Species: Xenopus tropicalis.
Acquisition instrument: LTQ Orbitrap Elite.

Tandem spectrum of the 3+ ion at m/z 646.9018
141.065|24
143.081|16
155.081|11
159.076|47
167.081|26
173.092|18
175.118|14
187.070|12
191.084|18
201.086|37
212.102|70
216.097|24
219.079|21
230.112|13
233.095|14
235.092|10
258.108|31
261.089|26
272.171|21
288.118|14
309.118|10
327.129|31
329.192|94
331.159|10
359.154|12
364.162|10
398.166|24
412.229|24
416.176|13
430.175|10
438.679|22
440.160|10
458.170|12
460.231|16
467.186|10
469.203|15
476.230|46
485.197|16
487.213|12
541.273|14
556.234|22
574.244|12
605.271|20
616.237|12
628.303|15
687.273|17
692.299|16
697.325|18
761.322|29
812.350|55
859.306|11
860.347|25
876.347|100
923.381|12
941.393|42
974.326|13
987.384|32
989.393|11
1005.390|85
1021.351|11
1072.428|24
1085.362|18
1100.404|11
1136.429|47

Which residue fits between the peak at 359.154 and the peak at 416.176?
The step is 57.022; glycine (G) has residue mass 57.021 and matches it.

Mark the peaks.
{"y1 +R": 175.118, "y2 +P": 272.171, "y3 +G": 329.192, "y4 +M(+15.99)": 476.230, "y5 +E": 605.271, "y6 +S": 692.299, "y7 +S(+79.97)": 859.306, "y8 +D": 974.326, "b2 +AS": 159.076, "b3 +A": 230.112, "b4 +E": 359.154, "b5 +G": 416.176, "b6 +A": 487.213, "b7 +S": 574.244, "y4-CH4SO": 412.229, "y5-CH4SO": 541.273, "y6-CH4SO": 628.303, "y7-H3PO4": 761.322, "y8-H3PO4": 876.347, "y8-H3PO4²⁺": 438.679, "y9-H3PO4": 1005.390, "y9-H2O": 1085.362, "y10-H3PO4": 1136.429, "b2-H2O": 141.065, "b3-H2O": 212.102, "b5-H2O": 398.166, "b6-H2O": 469.203, "b7-H2O": 556.234, "b8-H2O": 687.273, "a4": 331.159, "int(GP)": 155.081, "int(AE-CO)": 173.092, "int(EG)": 187.070, "int(SM-CO)": 191.084, "int(AE)": 201.086, "int(GAS)": 216.097, "int(SM)": 219.079, "int(ME-CO)": 233.095, "int(AEG)": 258.108, "int(ME)": 261.089, "int(SAE)": 288.118}

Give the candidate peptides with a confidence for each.
ASAEGASMMEDS(+79.97)SEM(+15.99)GPR [0.95]

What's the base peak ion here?
The ion observed at m/z 876.347 is y8-H3PO4. It represents the last 8 residues (DSSEMGPR), charge 1+ after loss of phosphoric acid.

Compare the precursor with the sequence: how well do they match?
Calculation gives m/z 646.9020, hence an error of -0.3 ppm.

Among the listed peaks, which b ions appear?
b2, b3, b4, b5, b6 and b7.

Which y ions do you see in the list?
y1, y2, y3, y4, y5, y6, y7 and y8.